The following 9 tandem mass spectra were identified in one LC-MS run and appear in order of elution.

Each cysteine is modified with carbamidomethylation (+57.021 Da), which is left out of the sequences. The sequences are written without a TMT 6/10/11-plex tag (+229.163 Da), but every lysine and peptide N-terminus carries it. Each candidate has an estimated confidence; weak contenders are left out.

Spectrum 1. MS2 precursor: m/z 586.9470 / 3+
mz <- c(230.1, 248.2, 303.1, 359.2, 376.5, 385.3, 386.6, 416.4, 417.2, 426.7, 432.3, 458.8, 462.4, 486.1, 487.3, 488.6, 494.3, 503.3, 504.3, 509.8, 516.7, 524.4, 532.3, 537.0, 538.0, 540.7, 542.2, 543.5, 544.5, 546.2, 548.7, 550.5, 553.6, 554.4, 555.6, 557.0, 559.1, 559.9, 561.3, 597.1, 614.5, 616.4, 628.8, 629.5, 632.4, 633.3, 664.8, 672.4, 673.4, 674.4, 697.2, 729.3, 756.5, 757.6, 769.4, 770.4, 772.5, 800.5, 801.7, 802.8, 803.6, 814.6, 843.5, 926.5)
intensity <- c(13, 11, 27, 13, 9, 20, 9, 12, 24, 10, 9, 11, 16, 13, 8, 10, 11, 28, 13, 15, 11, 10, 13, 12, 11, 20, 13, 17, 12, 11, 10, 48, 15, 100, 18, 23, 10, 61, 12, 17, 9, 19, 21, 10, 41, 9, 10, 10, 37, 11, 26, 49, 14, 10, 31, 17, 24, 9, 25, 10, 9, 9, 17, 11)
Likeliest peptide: DAAEGVAM(+15.99)HEAEQR
P(correct): 0.99
Peaks accounted for:
729.3: b12²⁺
632.4: y5
673.4: b5
769.4: y6
503.3: y4
303.1: y2
772.5: b6
616.4: b4
843.5: b7
770.4: y6 M+1
416.4: b2
674.4: b5 M+1
494.3: y8²⁺
458.8: y7²⁺
672.4: y12²⁺
432.3: y3
633.3: y5 M+1

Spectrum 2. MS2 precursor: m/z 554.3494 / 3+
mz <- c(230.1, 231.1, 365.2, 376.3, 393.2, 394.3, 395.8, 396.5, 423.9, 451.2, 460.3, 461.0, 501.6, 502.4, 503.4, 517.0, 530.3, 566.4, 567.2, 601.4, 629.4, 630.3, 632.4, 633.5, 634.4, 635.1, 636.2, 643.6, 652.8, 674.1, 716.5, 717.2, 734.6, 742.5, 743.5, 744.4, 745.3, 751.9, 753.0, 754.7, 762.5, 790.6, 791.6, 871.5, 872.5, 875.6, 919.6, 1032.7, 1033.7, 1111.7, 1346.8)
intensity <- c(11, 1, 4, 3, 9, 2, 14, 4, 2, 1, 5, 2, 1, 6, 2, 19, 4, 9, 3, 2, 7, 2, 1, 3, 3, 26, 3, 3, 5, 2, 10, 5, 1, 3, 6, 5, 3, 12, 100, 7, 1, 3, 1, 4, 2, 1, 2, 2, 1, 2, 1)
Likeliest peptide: YHVIEGKK
P(correct): 0.99
Peaks accounted for:
635.1: y7²⁺
517.0: y5²⁺
395.8: y3²⁺
716.5: y2-NH3
566.4: y6²⁺
393.2: b1
629.4: b3
502.4: a2
460.3: y4²⁺
871.5: b5
530.3: b2
365.2: a1
376.3: y1
643.6: b7²⁺
790.6: y3
742.5: b4
919.6: y4
1032.7: y5
630.3: b3 M+1
872.5: b5 M+1
394.3: b1 M+1
1033.7: y5 M+1
791.6: y3 M+1

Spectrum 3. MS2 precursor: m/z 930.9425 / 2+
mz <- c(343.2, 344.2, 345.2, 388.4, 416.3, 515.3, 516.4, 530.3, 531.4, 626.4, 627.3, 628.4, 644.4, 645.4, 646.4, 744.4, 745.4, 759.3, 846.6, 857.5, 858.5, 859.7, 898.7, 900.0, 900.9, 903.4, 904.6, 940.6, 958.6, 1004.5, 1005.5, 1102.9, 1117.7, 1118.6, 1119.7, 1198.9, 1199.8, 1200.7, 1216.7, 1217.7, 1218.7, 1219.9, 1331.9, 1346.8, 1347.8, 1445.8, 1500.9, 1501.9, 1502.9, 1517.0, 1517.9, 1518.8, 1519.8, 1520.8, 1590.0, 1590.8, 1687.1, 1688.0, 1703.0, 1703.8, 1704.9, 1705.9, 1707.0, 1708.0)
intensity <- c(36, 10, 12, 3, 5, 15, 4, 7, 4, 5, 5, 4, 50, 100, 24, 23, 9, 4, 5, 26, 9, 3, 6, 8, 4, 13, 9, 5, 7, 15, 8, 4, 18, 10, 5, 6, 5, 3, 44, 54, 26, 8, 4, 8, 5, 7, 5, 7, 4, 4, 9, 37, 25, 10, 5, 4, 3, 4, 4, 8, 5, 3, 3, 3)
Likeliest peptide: DANDVLTGSDEGDAPR
P(correct): 0.99
Peaks accounted for:
645.4: b4
1217.7: b10
644.4: y6
1216.7: y12
1518.8: b13
343.2: y3
857.5: b6
1218.7: b10 M+1
1519.8: b13 M+1
646.4: b4 M+1
744.4: b5
1117.7: y11
1004.5: y10
515.3: y5
903.4: y9
345.2: b1
1118.6: y11 M+1
858.5: b6 M+1
904.6: y9 M+1
745.4: b5 M+1
1346.8: b11
1005.5: y10 M+1
530.3: b3
1445.8: y14
958.6: b7
1347.8: b11 M+1
416.3: b2
626.4: y6-H2O
940.6: b7-H2O
759.3: y7
516.4: y5 M+1
388.4: a2

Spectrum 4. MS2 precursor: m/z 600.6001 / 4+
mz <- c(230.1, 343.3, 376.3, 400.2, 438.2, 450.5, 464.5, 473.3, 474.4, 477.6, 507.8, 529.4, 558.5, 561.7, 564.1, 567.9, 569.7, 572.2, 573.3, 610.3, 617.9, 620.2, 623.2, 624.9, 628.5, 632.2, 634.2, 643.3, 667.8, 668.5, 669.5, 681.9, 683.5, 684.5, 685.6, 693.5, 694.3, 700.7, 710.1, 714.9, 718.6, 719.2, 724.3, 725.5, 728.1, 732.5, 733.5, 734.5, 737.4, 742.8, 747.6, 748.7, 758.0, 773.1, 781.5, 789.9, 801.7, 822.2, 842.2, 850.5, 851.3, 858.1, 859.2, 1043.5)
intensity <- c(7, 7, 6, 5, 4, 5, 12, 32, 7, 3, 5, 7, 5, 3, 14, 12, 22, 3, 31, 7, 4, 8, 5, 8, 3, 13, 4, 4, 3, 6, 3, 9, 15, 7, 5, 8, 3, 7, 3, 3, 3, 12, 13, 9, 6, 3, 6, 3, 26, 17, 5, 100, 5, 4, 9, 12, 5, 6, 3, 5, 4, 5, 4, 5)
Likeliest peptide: AVERLESFTPSNRPLPK
P(correct): 0.99
Peaks accounted for:
473.3: y2
573.3: b13³⁺
737.4: y11²⁺
569.7: y8²⁺
683.5: y4
632.2: b9²⁺
724.3: b11²⁺
464.5: b6²⁺
693.5: y10²⁺
474.4: y2 M+1
684.5: y4 M+1
529.4: b3
376.3: y1
400.2: b2
858.1: y13²⁺

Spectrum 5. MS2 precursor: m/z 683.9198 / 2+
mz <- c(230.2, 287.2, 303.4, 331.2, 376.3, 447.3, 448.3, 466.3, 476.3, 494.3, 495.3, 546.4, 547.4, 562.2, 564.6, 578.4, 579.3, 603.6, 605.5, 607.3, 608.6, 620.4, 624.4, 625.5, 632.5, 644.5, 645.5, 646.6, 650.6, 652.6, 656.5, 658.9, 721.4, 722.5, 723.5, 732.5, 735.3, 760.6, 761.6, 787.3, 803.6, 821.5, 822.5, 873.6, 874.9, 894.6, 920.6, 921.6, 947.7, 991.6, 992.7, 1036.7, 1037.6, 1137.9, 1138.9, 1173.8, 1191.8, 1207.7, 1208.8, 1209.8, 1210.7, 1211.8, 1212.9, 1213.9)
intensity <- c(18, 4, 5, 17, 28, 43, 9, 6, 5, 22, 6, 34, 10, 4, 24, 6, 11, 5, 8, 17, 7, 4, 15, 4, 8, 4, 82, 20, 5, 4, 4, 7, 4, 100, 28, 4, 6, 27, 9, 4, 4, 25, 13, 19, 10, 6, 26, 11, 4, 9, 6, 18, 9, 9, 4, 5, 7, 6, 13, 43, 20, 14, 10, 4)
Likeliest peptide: TYLDVVAK
P(correct): 0.99
Peaks accounted for:
722.5: b4
645.5: y4
447.3: y2
546.4: y3
723.5: b4 M+1
376.3: y1
760.6: y5
920.6: b6
821.5: b5
494.3: b2
646.6: y4 M+1
873.6: y6
1036.7: y7
607.3: b3
331.2: b1
822.5: b5 M+1
579.3: a3
921.6: b6 M+1
547.4: y3 M+1
1037.6: y7 M+1
448.3: y2 M+1
991.6: b7
761.6: y5 M+1
466.3: a2
495.3: b2 M+1
992.7: b7 M+1
303.4: a1
476.3: b2-H2O
803.6: b5-H2O

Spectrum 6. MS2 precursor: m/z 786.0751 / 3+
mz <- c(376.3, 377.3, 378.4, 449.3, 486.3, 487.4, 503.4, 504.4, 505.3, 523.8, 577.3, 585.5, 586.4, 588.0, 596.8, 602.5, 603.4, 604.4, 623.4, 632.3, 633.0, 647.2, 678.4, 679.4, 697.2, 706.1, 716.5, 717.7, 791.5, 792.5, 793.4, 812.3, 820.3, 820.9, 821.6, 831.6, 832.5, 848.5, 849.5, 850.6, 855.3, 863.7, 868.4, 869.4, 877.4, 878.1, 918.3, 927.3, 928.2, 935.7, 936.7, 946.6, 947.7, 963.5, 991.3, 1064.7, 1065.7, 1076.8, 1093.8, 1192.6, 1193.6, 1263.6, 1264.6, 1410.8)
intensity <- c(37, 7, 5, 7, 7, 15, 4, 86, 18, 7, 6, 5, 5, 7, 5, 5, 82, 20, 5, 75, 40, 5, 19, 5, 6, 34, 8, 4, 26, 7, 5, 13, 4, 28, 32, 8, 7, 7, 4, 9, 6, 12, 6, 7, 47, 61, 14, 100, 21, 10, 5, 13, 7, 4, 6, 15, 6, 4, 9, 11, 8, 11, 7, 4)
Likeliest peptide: AM(+15.99)TEIGSEQAFDDIVQK
P(correct): 0.99
Peaks accounted for:
927.3: b15²⁺
504.4: y2
603.4: y3
632.3: b10²⁺
877.4: b14²⁺
376.3: y1
706.1: b11²⁺
820.9: b13²⁺
791.5: b5
604.4: y3 M+1
678.4: b4
505.3: y2 M+1
1064.7: b8
946.6: y6
1192.6: b9
1263.6: b10
1093.8: y7
831.6: y5
1193.6: b9 M+1
716.5: y4
792.5: b5 M+1
523.8: b8-H2O²⁺
1264.6: b10 M+1
377.3: y1 M+1
848.5: b6
947.7: y6 M+1
1065.7: b8 M+1
991.3: b16²⁺
868.4: b14-H2O²⁺
586.4: y3-NH3
596.8: b9²⁺
585.5: y3-H2O
623.4: b10-H2O²⁺
679.4: b4 M+1
1410.8: b11
717.7: y4 M+1
849.5: b6 M+1

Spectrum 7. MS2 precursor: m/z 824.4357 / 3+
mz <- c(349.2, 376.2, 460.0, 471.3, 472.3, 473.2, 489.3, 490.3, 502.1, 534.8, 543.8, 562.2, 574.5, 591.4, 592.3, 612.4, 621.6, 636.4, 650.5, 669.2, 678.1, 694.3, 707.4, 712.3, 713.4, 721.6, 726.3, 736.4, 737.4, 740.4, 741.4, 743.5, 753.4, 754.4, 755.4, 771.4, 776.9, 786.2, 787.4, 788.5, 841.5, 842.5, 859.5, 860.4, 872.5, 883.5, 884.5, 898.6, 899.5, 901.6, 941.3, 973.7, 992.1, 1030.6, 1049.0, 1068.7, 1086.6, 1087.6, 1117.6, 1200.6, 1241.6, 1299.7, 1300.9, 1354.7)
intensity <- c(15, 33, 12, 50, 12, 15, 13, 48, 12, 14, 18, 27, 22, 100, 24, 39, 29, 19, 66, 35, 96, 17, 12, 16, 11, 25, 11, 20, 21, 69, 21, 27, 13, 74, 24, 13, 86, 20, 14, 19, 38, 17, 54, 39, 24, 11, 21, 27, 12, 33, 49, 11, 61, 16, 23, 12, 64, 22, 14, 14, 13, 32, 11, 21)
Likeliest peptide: LQPTATGPMDLSEFYTNK
P(correct): 0.99
Peaks accounted for:
591.4: y3
678.1: b11²⁺
776.9: b13-H2O²⁺
754.4: y4
740.4: b5
859.5: b14²⁺
471.3: b2
941.3: b15²⁺
490.3: y2
612.4: b10-H2O²⁺
841.5: b6
901.6: y5
376.2: y1
621.6: b10²⁺
898.6: b7
721.6: b12²⁺
755.4: y4 M+1
592.3: y3 M+1
737.4: y4-NH3
741.4: b5 M+1
1354.7: b11
736.4: y4-H2O
786.2: b13²⁺
842.5: b6 M+1
1030.6: y6
712.3: b12-H2O²⁺ or a5
1117.6: y7
1241.6: b10
899.5: b7 M+1
883.5: y5-H2O

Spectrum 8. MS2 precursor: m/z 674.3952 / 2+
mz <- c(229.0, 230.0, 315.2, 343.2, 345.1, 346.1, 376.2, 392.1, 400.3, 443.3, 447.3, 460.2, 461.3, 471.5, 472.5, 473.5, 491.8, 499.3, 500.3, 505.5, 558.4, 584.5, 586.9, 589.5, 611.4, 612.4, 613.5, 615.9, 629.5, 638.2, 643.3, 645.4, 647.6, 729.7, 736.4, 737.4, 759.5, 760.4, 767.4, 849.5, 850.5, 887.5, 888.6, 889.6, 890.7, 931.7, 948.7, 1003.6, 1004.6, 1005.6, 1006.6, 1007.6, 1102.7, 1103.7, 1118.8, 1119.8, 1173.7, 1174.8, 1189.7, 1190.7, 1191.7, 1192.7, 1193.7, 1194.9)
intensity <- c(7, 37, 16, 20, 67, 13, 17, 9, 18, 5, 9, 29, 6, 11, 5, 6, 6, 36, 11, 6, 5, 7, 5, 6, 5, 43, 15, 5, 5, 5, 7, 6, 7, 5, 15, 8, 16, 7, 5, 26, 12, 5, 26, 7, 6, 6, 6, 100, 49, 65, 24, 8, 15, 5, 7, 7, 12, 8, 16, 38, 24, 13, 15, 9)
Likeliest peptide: IGVIFEDVAR
P(correct): 0.99
Peaks accounted for:
1003.6: b7
345.1: y3
1005.6: y9
1004.6: b7 M+1
612.4: b4
499.3: b3
460.2: y4
849.5: y7
888.6: b6
1006.6: y9 M+1
343.2: b1
400.3: b2
759.5: b5
315.2: a1
736.4: y6
613.5: b4 M+1
1102.7: b8
850.5: y7 M+1
1173.7: b9
471.5: a3
500.3: b3 M+1
1174.8: b9 M+1
737.4: y6 M+1
889.6: b6 M+1
760.4: b5 M+1
584.5: a4
229.0: y2-NH3
461.3: y4 M+1
1103.7: b8 M+1
443.3: y4-NH3

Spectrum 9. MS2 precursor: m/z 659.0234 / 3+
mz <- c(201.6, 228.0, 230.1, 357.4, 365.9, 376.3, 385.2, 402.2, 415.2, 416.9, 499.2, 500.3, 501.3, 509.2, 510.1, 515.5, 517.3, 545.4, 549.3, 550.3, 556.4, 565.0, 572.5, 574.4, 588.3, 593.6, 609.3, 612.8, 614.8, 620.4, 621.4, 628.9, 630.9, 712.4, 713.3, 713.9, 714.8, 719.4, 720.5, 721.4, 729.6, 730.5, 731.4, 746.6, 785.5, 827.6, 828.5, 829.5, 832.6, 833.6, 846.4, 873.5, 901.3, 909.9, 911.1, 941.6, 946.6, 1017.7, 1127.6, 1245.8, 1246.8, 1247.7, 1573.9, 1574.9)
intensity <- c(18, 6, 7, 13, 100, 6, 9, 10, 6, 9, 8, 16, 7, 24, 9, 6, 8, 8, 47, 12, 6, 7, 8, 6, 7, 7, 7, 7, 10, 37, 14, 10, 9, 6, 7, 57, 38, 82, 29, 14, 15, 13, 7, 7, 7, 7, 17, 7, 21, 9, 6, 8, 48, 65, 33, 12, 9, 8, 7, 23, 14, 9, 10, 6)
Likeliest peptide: GFDAVINALDNVDARR
P(correct): 0.99
Peaks accounted for:
365.9: y6²⁺
719.4: b5
713.9: y13²⁺
901.3: b15²⁺
549.3: b3
620.4: b4
720.5: b5 M+1
509.2: b8²⁺
1245.8: b10
832.6: b6
201.6: y3²⁺
828.5: y7-NH3
500.3: y4-NH3 or b8-H2O²⁺
1246.8: b10 M+1
621.4: b4 M+1
730.5: y6
550.3: b3 M+1
628.9: y11²⁺
402.2: y3
1573.9: b13
833.6: b6 M+1
946.6: b7
416.9: b6²⁺
1017.7: b8
517.3: y4
572.5: y10²⁺
827.6: y7-H2O
731.4: y6 M+1
829.5: y7-NH3 M+1
1574.9: b13 M+1
712.4: y6-H2O
515.5: y9²⁺

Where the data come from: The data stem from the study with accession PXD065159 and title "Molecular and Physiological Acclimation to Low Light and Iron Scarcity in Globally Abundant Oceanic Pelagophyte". Sample source (organism): Pelagomonas calceolata. Recorded for this sample: strain: CCMP1756; material: cells; medium: Aquil synthetic seawater; mixed conditions: iron replete, deplete and resupply at high and low light, day and night, plus pooled reference; fraction: 4. Digestion was done with trypsin. Instrument used: LTQ Orbitrap Velos. Fragmentation used: CID. MS2 resolution: low (0.5 m/z tolerance).